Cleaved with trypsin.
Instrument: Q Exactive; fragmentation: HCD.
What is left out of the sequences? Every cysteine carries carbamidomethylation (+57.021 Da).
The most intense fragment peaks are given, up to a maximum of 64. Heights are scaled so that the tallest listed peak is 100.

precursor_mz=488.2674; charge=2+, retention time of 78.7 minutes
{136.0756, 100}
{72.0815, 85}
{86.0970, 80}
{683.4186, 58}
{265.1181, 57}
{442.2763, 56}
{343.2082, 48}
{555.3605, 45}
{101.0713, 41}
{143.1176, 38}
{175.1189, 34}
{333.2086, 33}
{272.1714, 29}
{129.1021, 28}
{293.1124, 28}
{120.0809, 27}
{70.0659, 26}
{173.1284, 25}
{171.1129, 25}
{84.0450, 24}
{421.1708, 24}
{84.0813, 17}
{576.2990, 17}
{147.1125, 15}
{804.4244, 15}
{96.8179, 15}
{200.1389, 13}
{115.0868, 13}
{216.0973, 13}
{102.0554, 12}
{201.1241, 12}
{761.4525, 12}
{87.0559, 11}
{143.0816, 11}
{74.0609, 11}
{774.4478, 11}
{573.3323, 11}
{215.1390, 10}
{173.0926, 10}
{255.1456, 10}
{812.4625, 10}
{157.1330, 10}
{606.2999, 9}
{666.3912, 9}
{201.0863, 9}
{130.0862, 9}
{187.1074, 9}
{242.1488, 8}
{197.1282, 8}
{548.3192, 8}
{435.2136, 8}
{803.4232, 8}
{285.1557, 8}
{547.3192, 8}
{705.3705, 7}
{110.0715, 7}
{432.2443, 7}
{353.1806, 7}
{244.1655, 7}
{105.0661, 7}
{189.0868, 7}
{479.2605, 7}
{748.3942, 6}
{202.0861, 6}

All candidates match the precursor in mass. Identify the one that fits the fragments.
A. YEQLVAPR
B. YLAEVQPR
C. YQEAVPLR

A: YEQLVAPR. Matching the b and y ions to the spectrum gives 9 for A, 4 for B and 4 for C.

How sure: confident, 99%
Peak assignments:
175.1189 y1
272.1714 y2
343.2082 y3
442.2763 y4
555.3605 y5
683.4186 y6
812.4625 y7
293.1124 b2
421.1708 b3
255.1456 y2-NH3
666.3912 y6-NH3
265.1181 a2
479.2605 precursor-H2O 2+
143.1176 int. VA-CO
171.1129 int. VA
242.1488 int. QL
70.0659 imm. P
72.0815 imm. V
84.0450 imm. E-H2O
86.0970 imm. L/I
101.0713 imm. Q
102.0554 imm. E
136.0756 imm. Y